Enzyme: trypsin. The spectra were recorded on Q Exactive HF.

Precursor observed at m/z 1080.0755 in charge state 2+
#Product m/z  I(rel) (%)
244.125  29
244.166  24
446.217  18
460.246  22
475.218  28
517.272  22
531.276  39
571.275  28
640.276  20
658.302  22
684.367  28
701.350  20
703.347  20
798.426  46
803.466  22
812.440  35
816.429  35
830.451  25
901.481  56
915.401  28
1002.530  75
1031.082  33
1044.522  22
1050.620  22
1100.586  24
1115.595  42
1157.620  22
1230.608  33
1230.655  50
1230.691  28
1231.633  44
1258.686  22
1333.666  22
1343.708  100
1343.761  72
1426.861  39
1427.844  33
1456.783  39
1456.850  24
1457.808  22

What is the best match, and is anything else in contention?
GSVVSSWLLDLTADALATDPK (confidence 99%)

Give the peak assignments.
  244.13 b3
  244.17 y2
  460.25 y4
  531.28 y5
  703.35 b7
  798.43 b8-H2O
  816.43 b8
  1002.53 y10
  1044.52 b10
  1115.60 y11
  1157.62 b11
  1230.61 y12
  1258.69 b12
  1343.71 y13
  1456.78 y14